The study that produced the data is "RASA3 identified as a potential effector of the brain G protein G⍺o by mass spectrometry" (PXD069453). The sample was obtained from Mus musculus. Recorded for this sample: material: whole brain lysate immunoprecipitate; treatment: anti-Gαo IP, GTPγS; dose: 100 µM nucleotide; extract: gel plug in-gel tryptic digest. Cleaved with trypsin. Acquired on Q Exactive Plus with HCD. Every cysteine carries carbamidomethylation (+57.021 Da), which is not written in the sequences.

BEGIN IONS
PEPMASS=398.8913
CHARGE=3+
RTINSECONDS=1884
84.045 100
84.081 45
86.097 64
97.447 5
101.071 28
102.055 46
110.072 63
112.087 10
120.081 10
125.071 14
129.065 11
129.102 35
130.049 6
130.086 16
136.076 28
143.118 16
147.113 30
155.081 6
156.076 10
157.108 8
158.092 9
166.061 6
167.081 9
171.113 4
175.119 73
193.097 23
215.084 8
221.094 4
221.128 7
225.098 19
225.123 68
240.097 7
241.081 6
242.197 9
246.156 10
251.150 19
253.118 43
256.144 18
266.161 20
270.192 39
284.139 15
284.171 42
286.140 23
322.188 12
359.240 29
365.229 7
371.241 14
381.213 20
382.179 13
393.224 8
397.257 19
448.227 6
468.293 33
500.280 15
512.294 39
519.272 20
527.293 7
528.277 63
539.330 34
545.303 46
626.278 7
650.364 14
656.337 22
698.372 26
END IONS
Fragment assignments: 147.113: y1; 284.171: y2; 397.257: y3; 468.293: y4; 539.330: y5; 270.192: b2; 528.277: b4; 656.337: b5; 129.102: y1-H2O; 130.086: y1-NH3; 266.161: y2-H2O; 650.364: y6-NH3; 242.197: a2; 371.241: a3; 500.280: a4; 322.188: internal ALH; 393.224: internal AALH; 84.045: immonium E-H2O; 84.081: immonium K-NH3; 86.097: immonium L/I; 101.071: immonium Q; 102.055: immonium E; 110.072: immonium H; 112.087: immonium R-NH3
Likeliest peptide: RLEEQAALHK
How sure: near certain
Modified residues: none; Molecular formula: C51H87N17O16; Calculated mass: 1193.6517 Da; Precursor mass error: +0.3 ppm; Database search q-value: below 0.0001; Protein match: Plectin (Plec, Q9QXS1); Position in protein: 2024-2033; Protein's organism: Mus musculus; Order not fixed by the main ion series: R1-L2